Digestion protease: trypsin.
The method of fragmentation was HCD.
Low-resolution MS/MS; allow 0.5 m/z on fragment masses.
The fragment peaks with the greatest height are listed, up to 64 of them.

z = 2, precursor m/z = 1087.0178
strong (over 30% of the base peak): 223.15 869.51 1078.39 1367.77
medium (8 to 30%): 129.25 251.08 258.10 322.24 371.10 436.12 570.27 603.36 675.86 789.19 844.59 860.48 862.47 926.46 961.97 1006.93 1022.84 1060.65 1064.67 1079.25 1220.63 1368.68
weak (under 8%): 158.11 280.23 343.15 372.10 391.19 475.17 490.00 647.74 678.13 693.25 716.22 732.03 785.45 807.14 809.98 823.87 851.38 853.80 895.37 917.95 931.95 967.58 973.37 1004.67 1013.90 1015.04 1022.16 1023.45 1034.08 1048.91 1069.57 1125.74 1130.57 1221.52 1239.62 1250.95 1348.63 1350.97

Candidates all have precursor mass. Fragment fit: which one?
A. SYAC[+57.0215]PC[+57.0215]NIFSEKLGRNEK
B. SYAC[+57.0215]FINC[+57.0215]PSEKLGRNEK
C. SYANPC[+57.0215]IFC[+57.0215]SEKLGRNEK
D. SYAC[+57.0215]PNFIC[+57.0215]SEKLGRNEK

Answer: C

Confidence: 99%
Fragment assignments: 129.25 -> y1-H2O, 223.15 -> a2, 251.08 -> b2, 258.10 -> y2-H2O, 322.24 -> b3, 436.12 -> b4, 603.36 -> y5, 693.25 -> b6, 844.59 -> y7, 860.48 -> y14-H2O++, 869.51 -> y14++, 926.46 -> y15++, 961.97 -> y16++, 1060.65 -> y9, 1078.39 -> parent-H2O++, 1220.63 -> y10, 1221.52 -> y10 isotope, 1367.77 -> y11, 1368.68 -> y11 isotope